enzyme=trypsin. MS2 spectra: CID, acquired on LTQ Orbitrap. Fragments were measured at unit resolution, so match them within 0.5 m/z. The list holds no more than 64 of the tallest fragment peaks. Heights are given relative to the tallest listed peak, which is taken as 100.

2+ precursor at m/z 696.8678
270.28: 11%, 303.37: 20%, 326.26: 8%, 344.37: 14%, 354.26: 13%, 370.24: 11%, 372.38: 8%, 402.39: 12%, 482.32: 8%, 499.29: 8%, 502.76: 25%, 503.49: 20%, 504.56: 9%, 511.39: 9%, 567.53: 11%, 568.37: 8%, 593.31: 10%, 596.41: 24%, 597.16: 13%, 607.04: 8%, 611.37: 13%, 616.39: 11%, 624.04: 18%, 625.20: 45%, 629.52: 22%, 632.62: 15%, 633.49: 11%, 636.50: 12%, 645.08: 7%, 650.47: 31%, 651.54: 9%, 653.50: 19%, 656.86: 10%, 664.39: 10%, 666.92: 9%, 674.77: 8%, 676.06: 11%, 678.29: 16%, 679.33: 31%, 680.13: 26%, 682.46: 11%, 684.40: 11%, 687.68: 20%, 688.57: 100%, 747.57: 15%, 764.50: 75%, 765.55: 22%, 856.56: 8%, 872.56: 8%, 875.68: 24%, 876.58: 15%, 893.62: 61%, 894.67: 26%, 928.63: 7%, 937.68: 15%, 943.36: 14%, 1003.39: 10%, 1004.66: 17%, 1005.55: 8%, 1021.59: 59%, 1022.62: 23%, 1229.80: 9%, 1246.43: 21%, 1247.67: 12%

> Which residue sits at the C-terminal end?
K, lysine.

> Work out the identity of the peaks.
303.37: y(2)
402.39: y(3)
503.49: y(4)
650.47: y(5)
764.50: y(6)
893.62: y(7)
1021.59: y(8)
511.39: y(8)(2+)
596.41: y(10)(2+)
625.20: y(11)(2+)
653.50: y(12)(2+)
372.38: b(5)
629.52: b(7)
747.57: y(6)-NH3
1004.66: y(8)-NH3
354.26: b(5)-H2O
482.32: b(6)-H2O
611.37: b(7)-H2O
872.56: b(9)-H2O
344.37: a(5)
504.56: y(4)+i
651.54: y(5)+i
765.55: y(6)+i
894.67: y(7)+i
1005.55: y(8)-NH3+i
1022.62: y(8)+i

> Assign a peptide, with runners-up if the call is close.
SGGGLQENFTVRK
Chance of being right: 0.99

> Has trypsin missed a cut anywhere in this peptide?
Cleavage was missed after R12, for a total of 1.